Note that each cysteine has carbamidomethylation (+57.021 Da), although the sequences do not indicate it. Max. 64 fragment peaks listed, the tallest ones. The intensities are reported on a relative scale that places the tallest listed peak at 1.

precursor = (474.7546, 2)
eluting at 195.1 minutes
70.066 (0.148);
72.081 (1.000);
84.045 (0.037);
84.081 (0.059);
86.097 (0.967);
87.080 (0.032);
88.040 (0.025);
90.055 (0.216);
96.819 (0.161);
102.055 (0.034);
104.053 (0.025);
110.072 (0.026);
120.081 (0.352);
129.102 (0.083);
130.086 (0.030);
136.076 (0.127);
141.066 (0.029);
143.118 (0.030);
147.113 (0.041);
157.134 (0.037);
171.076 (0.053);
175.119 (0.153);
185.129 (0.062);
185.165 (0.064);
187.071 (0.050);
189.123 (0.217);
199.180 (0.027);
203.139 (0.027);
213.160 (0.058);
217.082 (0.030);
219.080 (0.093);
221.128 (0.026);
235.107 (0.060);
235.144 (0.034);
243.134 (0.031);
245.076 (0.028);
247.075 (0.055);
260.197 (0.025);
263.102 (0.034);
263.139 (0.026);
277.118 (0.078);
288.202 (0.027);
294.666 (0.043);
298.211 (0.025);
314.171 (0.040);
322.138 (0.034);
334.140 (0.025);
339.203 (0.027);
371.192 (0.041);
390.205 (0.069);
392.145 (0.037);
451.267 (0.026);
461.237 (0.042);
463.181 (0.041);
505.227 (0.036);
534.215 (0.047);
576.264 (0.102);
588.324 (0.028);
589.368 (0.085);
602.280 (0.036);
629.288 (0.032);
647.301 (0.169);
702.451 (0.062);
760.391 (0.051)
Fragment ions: 90.055 [y1] | 189.123 [y2] | 187.071 [b2] | 334.140 [b3] | 463.181 [b4] | 576.264 [b5] | 647.301 [b6] | 760.391 [b7] | 629.288 [b6-H2O] | 157.134 [internal-LA-CO] | 185.129 [internal-LA] | 185.165 [internal-LV-CO] | 213.160 [internal-LV] | 235.107 [internal-DF-CO] | 243.134 [internal-EL] | 263.102 [internal-DF] | 277.118 [internal-FE] | 298.211 [internal-LAL] | 314.171 [internal-ELA] | 390.205 [internal-FEL] | 392.145 [internal-DFE] | 461.237 [internal-FELA] | 505.227 [internal-DFEL] | 72.081 [immonium V] | 84.045 [immonium E-H2O] | 86.097 [immonium L/I] | 88.040 [immonium D] | 102.055 [immonium E] | 120.081 [immonium F]
Suggested sequence: ADFELALVA (confident)
Elemental formula: C44H69N9O14 | Precursor mass error: -1.8 ppm | Bonds covered: 7 of 8 | Stretches of unproven order: A1-D2

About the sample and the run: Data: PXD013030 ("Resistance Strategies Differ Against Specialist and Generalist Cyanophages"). Recorded for this sample: organism: Synechococcus; treatment: uninfected. Protease: trypsin. Tandem mass spectra were obtained on Q Exactive by means of HCD fragmentation.